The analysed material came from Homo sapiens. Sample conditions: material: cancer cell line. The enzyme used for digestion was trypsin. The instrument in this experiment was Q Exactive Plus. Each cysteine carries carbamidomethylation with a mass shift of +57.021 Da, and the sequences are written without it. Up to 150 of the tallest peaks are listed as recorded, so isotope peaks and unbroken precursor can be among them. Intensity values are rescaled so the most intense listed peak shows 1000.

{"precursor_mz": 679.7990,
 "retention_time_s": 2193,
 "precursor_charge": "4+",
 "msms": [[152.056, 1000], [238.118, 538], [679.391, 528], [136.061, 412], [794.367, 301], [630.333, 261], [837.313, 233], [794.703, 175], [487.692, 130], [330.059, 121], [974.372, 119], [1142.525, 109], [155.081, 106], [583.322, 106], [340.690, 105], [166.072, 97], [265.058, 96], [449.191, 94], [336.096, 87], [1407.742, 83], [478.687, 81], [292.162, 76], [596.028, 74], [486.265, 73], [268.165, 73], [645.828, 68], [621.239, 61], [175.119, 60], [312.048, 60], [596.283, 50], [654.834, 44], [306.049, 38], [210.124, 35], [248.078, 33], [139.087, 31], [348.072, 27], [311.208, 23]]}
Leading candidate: S[Phospho]PAPGLASGDRPPSVSSVHSEGDCNR (confidence 90%)
Modified residues: phosphorylation on S1 | Formula: C106H171N36O44PS | Theoretical neutral mass: 2715.1708 Da | Precursor mass error: -1.4 ppm | Neutral mass: 2715.167 Da | Order taken from the database: S1-P2, G5-V18, S20-E21, G22-D23, C24-N25
Ions assigned: 238.118 b3-H3PO4; 794.367 y23+++; 837.313 y7; 794.703 y23+++ M+1; 487.692 y8++; 974.372 y8; 1142.525 y22++; 265.058 b2; 449.191 y3; 336.096 b3; 478.687 y8-H2O++; 596.028 y23++++; 268.165 internal PGL; 621.239 y5; 175.119 y1; 596.283 y23++++ M+1